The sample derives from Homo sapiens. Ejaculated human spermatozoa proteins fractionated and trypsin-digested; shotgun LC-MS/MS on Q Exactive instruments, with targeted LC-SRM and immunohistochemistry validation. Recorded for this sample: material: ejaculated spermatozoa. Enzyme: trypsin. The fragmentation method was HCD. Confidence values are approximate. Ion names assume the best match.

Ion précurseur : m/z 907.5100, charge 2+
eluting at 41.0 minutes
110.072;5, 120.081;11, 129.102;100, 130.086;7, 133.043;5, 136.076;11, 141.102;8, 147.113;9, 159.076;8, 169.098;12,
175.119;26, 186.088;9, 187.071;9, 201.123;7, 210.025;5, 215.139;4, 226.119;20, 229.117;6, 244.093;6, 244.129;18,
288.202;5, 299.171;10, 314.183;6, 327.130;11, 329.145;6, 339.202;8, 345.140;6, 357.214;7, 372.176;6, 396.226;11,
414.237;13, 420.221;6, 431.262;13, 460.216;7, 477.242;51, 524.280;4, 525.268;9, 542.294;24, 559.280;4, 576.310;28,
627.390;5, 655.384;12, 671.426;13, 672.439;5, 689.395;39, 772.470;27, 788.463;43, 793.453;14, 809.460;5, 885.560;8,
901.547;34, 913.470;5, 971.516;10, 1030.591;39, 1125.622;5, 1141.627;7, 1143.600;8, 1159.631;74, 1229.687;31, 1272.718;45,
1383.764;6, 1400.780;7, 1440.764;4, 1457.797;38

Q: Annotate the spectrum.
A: 175.119 y1 | 186.088 internal GQ | 201.123 a2 | 229.117 b2 | 244.129 internal DK | 299.171 internal GQI | 314.183 internal KGQ | 339.202 b3-H2O | 357.214 b3 | 372.176 internal IQ[Deamidated]E | 396.226 b4-H2O | 414.237 b4 | 420.221 y4 | 460.216 y5-NH3 | 477.242 y5 | 524.280 b5-H2O | 525.268 b5-NH3 | 542.294 b5 | 559.280 y6-NH3 | 576.310 y6 | 655.384 b6 | 689.395 y7 | 788.463 y8 | 793.453 y15^2 | 901.547 y9 | 913.470 b8 | 1030.591 y10 | 1125.622 b10 | 1141.627 y11-H2O | 1159.631 y11 | 1272.718 y12 | 1400.780 y13 | 1440.764 y14-NH3 | 1457.797 y14

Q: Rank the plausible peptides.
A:
1. LDKGQIQ[Deamidated]EIVLVGGSTR 0.90

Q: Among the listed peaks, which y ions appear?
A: y1, y4, y5, y6, y7, y8, y9, y10, y11, y12, y13, y14 and y15.